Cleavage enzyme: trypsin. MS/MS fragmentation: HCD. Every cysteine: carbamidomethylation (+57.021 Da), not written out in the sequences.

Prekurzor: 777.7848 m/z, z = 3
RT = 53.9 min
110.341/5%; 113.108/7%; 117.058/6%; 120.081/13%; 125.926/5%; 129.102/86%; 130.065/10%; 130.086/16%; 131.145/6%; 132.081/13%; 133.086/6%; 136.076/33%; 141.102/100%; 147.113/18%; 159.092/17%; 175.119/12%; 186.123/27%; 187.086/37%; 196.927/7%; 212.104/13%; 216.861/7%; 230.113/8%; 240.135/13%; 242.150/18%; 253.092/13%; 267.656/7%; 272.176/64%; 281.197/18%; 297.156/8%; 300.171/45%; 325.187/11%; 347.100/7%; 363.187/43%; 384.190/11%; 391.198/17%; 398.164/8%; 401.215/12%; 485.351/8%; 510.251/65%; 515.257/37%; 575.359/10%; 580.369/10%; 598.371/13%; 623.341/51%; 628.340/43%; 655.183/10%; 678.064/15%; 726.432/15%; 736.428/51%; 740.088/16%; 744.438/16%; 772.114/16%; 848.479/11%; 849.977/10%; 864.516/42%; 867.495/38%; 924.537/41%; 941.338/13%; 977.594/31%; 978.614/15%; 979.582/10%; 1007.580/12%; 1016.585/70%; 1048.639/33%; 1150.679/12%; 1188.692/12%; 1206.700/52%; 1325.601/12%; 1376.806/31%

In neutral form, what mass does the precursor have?
The expression (m/z − 1.00728) × 3 evaluates to 2330.333 Da.

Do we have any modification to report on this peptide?
None to report.

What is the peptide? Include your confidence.
LWGKLQTQGLGTALKILFSEK
Match probability: 99%
Alternatives: nothing close

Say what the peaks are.
120.08 -> Imm-F, 129.10 -> y1-H2O, 130.09 -> y1-NH3, 147.11 -> y1, 159.09 -> Imm-W, 186.12 -> int(GK), 212.10 -> int(QT-H2O), 230.11 -> int(QT), 242.15 -> int(LQ), 272.18 -> a2, 300.17 -> b2, 363.19 -> y3, 510.25 -> y4, 575.36 -> y10^2, 580.37 -> b5-H2O, 598.37 -> b5, 623.34 -> y5, 678.06 -> y19^3, 726.43 -> b6, 736.43 -> y6, 740.09 -> y20^3, 744.44 -> y14-NH3^2, 772.11 -> prec-NH3^3, 864.52 -> y7, 867.50 -> y16^2, 977.59 -> y8, 979.58 -> y18-NH3^2, 1007.58 -> y19-H2O^2, 1016.59 -> y19^2, 1048.64 -> y9, 1188.69 -> y11-H2O, 1206.70 -> y11, 1376.81 -> y13